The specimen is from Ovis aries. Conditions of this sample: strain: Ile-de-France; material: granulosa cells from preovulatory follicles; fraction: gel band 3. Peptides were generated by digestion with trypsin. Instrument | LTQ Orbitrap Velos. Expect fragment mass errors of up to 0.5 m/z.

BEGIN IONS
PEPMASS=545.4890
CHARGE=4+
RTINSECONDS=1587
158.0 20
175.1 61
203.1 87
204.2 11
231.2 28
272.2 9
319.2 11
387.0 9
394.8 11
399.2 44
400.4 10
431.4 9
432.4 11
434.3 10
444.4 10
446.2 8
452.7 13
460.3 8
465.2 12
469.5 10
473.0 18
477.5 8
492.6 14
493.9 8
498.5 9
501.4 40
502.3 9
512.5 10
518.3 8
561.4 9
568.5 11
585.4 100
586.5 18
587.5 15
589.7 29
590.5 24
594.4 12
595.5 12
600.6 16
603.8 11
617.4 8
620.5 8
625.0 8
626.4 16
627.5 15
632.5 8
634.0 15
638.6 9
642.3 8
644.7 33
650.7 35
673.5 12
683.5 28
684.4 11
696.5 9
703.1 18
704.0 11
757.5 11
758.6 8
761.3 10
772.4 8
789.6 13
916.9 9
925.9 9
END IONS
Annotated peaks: no ion series assigned
Best hit: no reliable match
Observed mass: 2177.927 Da